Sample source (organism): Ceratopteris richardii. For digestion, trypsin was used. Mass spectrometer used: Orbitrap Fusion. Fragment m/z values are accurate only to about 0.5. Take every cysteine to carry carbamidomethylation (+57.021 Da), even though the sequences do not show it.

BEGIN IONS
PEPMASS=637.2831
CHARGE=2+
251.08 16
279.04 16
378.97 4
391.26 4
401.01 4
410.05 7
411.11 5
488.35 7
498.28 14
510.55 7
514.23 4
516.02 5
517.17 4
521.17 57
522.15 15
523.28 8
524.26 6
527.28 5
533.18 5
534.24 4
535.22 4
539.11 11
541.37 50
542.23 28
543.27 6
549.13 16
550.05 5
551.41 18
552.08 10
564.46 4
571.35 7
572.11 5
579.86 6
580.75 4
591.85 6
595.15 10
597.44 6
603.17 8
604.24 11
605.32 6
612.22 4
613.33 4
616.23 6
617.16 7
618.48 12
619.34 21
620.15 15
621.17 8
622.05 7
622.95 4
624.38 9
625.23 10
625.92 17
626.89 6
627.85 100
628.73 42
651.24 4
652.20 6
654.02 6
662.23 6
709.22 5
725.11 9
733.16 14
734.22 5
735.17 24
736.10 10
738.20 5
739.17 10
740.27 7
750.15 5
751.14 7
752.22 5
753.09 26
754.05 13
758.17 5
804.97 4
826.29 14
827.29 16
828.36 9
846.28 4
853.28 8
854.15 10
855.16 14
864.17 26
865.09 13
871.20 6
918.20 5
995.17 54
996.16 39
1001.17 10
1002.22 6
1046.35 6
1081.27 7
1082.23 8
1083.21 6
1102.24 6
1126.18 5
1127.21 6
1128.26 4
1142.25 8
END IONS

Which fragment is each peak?
ion	m/z
prec-18(2+)	627.85
y4	521.17
y8	995.17
y8 iso1	996.16
y7	864.17
b6	753.09
y6	735.17
a2	251.08
b2	279.04
y4 iso1	522.15
y8(2+)	498.28
y7 iso1	865.09
b6 iso1	754.05
b4	539.11
y6 iso1	736.10
y5-17	603.17
y9	1142.25
b3	410.05
b5	654.02
b9	1127.21
b9 iso1	1128.26
y7-18	846.28

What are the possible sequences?
MFMEDVPNYK
Confidence in the match: secure, 99%

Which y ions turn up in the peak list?
y4, y6, y7, y8 and y9.

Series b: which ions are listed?
b2, b3, b4, b5, b6 and b9.